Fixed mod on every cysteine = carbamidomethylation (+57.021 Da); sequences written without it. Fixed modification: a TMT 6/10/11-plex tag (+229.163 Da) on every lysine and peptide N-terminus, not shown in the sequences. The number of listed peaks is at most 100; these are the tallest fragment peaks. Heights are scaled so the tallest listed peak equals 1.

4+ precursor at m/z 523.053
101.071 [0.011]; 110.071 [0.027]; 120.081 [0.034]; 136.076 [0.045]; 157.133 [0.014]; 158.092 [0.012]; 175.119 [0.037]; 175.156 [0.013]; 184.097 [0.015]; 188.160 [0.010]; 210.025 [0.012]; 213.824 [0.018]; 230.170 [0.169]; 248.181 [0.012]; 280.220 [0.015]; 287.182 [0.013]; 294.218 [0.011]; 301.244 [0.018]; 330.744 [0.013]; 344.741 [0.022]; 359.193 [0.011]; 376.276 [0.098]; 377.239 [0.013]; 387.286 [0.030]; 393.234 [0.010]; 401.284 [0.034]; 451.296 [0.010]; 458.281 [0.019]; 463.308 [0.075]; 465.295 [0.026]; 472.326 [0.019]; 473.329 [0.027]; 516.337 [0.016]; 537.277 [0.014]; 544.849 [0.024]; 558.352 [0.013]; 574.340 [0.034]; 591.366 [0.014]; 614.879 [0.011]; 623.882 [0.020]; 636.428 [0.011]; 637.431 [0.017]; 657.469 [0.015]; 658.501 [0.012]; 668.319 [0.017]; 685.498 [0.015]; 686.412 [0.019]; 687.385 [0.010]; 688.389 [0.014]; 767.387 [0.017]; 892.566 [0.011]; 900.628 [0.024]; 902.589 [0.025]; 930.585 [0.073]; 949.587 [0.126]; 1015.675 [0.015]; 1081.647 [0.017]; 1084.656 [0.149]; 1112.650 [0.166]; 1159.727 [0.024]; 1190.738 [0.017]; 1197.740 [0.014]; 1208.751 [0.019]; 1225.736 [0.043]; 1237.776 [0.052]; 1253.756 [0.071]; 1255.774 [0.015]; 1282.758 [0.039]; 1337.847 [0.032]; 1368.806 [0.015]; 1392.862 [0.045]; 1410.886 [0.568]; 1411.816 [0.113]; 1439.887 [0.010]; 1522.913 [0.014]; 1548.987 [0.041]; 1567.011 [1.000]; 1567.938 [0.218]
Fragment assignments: y1 376.276, y2 463.308, y3 591.366, b1 2+ 294.218, b4 892.566, b5 949.587, b6 1112.650, b7 1225.736, b8 1282.758, y3-NH3 574.340, y3-H2O 2+ 287.182, y4-H2O 688.389, a6 1084.656, a7 1197.740, imm Q 101.071, imm F 120.081, imm Y 136.076, tag ion 230.170
ID: KAFSGYLGTDQSK
Probability: 99%
Explained intensity: 26%
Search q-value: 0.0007
Taxon: Homo sapiens
Precursor neutral mass: 2088.183 Da
Order taken from the database: A2-S4, T9-D10

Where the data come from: The material is from Homo sapiens. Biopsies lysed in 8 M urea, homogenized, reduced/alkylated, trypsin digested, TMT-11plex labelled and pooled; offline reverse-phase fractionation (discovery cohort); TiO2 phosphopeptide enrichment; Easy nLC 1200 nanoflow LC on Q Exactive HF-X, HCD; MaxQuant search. Recorded for this sample: material: esophageal biopsy; multiplexed: Barrett's esophagus, paired adjacent normal and non-Barrett's control biopsies. Protein digestion was performed with trypsin. Run on Q Exactive HF-X. Peaks come from MaxQuant's processed lists, in which most multiply charged fragments are given as 1+.